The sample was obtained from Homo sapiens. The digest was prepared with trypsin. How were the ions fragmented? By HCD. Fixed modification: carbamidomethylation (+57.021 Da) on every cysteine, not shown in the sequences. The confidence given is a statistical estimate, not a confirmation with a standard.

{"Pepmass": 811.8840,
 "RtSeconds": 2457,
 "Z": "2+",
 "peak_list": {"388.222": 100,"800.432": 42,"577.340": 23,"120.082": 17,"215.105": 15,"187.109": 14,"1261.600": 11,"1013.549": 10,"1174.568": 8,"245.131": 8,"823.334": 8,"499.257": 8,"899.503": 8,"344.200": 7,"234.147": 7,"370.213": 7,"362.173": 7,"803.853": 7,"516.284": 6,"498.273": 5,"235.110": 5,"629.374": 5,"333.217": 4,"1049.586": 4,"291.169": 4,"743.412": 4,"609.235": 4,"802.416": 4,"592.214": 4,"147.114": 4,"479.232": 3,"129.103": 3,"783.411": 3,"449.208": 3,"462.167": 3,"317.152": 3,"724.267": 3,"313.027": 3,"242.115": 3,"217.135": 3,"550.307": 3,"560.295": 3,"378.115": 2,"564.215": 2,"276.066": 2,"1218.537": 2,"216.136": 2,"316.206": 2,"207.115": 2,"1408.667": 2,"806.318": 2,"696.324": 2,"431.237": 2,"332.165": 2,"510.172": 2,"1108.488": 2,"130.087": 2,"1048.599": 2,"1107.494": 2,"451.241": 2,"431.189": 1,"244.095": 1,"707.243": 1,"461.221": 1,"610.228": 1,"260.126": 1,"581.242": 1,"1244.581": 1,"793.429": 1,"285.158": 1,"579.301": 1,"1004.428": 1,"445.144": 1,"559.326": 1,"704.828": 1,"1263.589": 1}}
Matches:
1) DVFSCN(deam)VGNLQPGSK 99%
Modifications: deamidation on N6; Chemical formula: C68H107N19O25S; Error: +7.9 ppm; Source protein: von Willebrand factor A domain-containing protein 5A (VWA5A, O00534); Taxon: Homo sapiens; Neutral mass: 1621.753 Da; Order not shown by the fragments: D1-V2
Ion assignments:
ion	m/z
y1	147.114
y2	234.147
y3	291.169
y4	388.222
y5	516.284
y6	629.374
y7	743.412
y8	800.432
y9	899.503
y11	1174.568
y12	1261.600
y13	1408.667
b2	215.105
b3	362.173
b4	449.208
b5	609.235
b6	724.267
b7	823.334
b10	1107.494
y1-H2O	129.103
y1-NH3	130.087
y2-H2O	216.136
y4-H2O	370.213
y5-H2O	498.273
y5-NH3	499.257
y8-NH3	783.411
y12-NH3	1244.581
y13-NH3++	696.324
b6-NH3	707.243
b7-NH3	806.318
a2	187.109
a5	581.242
int. FS-CO	207.115
int. FS	235.110
int. PGS	242.115
int. CN(deam)	276.066
int. GNL	285.158
int. SCN(deam)V	462.167
int. FSCN(deam)	510.172
immonium F	120.082
b10 M+1	1108.488